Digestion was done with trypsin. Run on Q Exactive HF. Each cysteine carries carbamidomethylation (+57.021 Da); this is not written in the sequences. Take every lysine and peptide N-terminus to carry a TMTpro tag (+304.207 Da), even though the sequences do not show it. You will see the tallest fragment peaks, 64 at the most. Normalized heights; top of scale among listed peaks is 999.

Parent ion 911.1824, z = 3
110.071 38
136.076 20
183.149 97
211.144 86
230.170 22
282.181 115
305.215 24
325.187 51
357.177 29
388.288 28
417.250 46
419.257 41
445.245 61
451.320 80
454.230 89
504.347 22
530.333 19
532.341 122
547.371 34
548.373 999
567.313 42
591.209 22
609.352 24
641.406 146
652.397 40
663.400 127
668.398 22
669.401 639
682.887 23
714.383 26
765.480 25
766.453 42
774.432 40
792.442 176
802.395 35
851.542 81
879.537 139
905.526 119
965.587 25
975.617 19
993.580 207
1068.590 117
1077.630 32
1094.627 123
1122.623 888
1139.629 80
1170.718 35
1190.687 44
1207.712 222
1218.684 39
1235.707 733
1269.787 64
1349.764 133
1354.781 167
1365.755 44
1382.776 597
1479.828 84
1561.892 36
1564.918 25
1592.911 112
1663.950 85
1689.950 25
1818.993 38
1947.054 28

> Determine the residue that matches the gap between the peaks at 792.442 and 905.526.
The observed gap, 113.084, agrees with the residue mass of leucine or isoleucine (L/I), 113.084.

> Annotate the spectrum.
110.071 imm(H)
136.076 imm(Y)
183.149 PL-CO internal
211.144 PL internal
282.181 PLA internal
305.215 tag ion
325.187 PLN internal
357.177 LNE internal
419.257 b1+
445.245 PLAY internal
451.320 y1+
454.230 PLNE internal
504.347 a2+
532.341 b2+
548.373 y2+
567.313 PLNEL internal
609.352 b8-H2O++
641.406 a3+
663.400 y3+
669.401 b3+
682.887 b9-H2O++
714.383 PLNELF internal
766.453 b4+
774.432 y4-H2O+
792.442 y4+
851.542 a5+
879.537 b5+
905.526 y5+
965.587 a6+
993.580 b6+
1068.590 y6+
1094.627 a7+
1122.623 b7+
1139.629 y7+
1207.712 a8+
1218.684 b8-NH3+
1235.707 b8+
1349.764 y9+
1354.781 a9+
1365.755 b9-NH3+
1382.776 b9+
1479.828 b10+
1564.918 a11+
1592.911 b11+
1663.950 b12+

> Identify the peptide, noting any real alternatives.
NLHPLNELFPLAYIEDPK - near certain

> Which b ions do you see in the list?
b1, b2, b3, b4, b5, b6, b7, b8, b9, b10, b11 and b12.